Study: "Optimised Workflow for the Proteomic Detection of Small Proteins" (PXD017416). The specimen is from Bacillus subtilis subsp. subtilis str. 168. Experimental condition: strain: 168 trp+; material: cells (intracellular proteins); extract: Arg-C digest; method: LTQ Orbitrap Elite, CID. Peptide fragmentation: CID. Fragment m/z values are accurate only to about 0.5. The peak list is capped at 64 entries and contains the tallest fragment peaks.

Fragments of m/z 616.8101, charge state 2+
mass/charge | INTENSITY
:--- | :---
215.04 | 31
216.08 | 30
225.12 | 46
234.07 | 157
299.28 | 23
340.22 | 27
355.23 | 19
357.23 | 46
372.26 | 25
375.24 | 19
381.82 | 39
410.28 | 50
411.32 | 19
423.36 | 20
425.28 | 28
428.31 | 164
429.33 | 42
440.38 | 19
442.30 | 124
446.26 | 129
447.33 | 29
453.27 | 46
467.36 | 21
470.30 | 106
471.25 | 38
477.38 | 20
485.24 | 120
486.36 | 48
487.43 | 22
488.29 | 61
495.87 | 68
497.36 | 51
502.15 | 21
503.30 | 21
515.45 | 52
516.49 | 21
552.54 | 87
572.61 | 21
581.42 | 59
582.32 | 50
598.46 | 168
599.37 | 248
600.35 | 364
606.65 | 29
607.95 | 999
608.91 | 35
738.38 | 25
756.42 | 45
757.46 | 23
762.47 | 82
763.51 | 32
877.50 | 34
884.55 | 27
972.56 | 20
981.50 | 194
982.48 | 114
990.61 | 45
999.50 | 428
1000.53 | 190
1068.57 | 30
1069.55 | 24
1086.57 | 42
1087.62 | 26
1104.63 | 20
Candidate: EILDREQDSK
Estimated confidence: 99%
Calculated monoisotopic mass: 1231.6044 Da | Bond coverage: 7 of 9 | Protein's organism: Bacillus subtilis | Residues whose order the peaks leave open: R5-E6, S9-K10
Fragment ions: precursor-H2O 2+ at 607.95 | b8 at 999.50 | a5 at 599.37 | b8-H2O at 981.50 | b8 M+1 at 1000.53 | y2 at 234.07 | y9 2+ at 552.54 | y6 at 762.47 | y8 2+ at 495.87 | b4-H2O at 453.27 | b2-H2O at 225.12 | y8 at 990.61 | b6 at 756.42 | y6 2+ at 381.82 | y7 at 877.50 | y6 M+1 at 763.51 | a2 at 215.04 | b9-H2O at 1068.57 | b7 at 884.55 | b6-H2O at 738.38 | b6 M+1 at 757.46 | y8-H2O at 972.56 | y4 at 477.38